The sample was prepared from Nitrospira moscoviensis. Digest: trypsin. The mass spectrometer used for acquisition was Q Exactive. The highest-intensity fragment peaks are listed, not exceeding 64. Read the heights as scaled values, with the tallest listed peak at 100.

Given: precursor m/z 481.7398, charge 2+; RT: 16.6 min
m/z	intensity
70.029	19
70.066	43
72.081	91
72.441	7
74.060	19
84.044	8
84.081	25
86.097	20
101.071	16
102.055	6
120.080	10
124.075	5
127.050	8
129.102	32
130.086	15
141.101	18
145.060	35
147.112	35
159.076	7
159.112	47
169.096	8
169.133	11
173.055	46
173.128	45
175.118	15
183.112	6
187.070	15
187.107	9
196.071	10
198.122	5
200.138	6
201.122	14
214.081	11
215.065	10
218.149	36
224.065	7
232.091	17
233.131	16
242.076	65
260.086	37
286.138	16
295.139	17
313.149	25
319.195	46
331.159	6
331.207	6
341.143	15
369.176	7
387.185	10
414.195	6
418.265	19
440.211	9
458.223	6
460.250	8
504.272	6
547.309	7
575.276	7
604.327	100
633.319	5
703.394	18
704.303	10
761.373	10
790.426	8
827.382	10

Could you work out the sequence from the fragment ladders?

Precursor neutral mass is 961.465 Da (m/z 481.7398, charge state 2+).

The y ladder begins at 19.018 (water plus a proton) and is read from the C-terminus:
y1 147.112: +128.094 = K
y2 218.149: +71.037 = A
y3 319.195: +101.046 = T
y4 418.265: +99.070 = V
y5 547.309: +129.044 = E
y6 604.327: +57.018 = G
y7 703.394: +99.067 = V
y8 790.426: +87.032 = S
Step from the last y ion to MH+: 172.05 = a gap (could be D + G, in either order)

Stepping through the b ions from the N-terminus, beginning from a proton (1.007):
b2 173.055: +172.048 = a gap (could be D + G, in either order)
b3 260.086: +87.031 = S

Partial sequence: (172.048 Da)SVGEVTAK.

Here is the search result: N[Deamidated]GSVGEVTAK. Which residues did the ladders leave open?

N[Deamidated]G weighs 172.048, for the gap of 172.048.
Whole peptide: calculated 961.472 Da, measured 961.465.

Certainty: high
Identified fragments: 72.081 = imm(V) | 74.060 = imm(T) | 84.044 = imm(E-H2O) | 84.081 = imm(K-NH3) | 102.055 = imm(E) | 129.102 = y1-H2O | 130.086 = y1-NH3 | 145.060 = a2 | 147.112 = y1 | 159.076 = internal GE-CO | 159.112 = internal SV-CO | 169.096 = internal SV-H2O | 173.055 = b2 | 187.070 = internal GE | 187.107 = internal SV | 200.138 = y2-H2O | 201.122 = y2-NH3 | 218.149 = y2 | 232.091 = a3 | 242.076 = b3-H2O | 260.086 = b3 | 286.138 = internal VGE | 319.195 = y3 | 341.143 = b4-H2O | 387.185 = internal GEVT | 418.265 = y4 | 547.309 = y5 | 604.327 = y6 | 703.394 = y7 | 790.426 = y8